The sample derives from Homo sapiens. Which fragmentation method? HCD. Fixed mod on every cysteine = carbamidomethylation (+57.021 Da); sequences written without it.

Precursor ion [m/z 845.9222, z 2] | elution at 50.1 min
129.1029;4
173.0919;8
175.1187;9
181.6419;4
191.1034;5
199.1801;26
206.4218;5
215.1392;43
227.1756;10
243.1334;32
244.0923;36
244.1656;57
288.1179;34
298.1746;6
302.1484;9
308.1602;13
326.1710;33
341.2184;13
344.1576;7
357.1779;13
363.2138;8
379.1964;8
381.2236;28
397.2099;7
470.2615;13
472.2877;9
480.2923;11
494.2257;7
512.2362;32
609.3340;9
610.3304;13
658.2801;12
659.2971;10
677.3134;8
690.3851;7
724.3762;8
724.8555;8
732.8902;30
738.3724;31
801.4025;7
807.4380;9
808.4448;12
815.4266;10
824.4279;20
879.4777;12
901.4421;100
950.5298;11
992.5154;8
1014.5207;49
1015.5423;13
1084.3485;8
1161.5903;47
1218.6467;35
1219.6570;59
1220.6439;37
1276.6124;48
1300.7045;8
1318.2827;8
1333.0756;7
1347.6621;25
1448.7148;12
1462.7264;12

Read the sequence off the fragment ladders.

Neutral mass 1689.830 Da (precursor m/z 845.9222, 2+).

y ions read from the C-terminal end; the starting point is water plus a proton (19.018):
y2 244.1656: +225.1478 = a gap that fits K + P (order open)
y3 381.2236: +137.0580 = H
y4 480.2923: +99.0687 = V
y5 609.3340: +129.0417 = E
y6 738.3724: +129.0384 = E
y7 901.4421: +163.0697 = Y
y8 1014.5207: +113.0786 = L/I
y9 1161.5903: +147.0696 = F
y10 1276.6124: +115.0221 = D
y11 1347.6621: +71.0497 = A
y12 1448.7148: +101.0527 = T
Intact peptide (MH+) less the final y ion: 242.12 = a gap that fits E + L/I, or K + N (order open)

We read the b series from the N-terminus, starting from a proton (1.007):
b2 243.1334: +242.1261 = a gap that fits E + L/I, or K + N (order open)
b 677.3134: +434.1800 = unidentified residues

The steps fix {242.1261}TADFLYEEVH{225.1478}, where a mass stands for residues that they leave open. L is written for L/I.

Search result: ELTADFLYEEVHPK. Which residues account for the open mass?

242.1261 = EL (calculated 242.127)
225.1478 = PK (calculated 225.148)
The peptide's calculated mass is 1689.825 Da.

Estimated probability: 99%
Peak annotations: {"129.1029": "y1-H2O+", "173.0919": "internal TA", "215.1392": "a2+", "243.1334": "b2+", "244.1656": "y2+", "288.1179": "internal TAD", "326.1710": "b3-H2O+", "363.2138": "y3-H2O+", "381.2236": "y3+", "397.2099": "b4-H2O+", "480.2923": "y4+", "512.2362": "b5-H2O+", "609.3340": "y5+", "659.2971": "b6-H2O+", "677.3134": "b6+", "724.8555": "y12++", "738.3724": "y6+", "901.4421": "y7+", "1014.5207": "y8+", "1161.5903": "y9+", "1276.6124": "y10+", "1347.6621": "y11+", "1448.7148": "y12+"}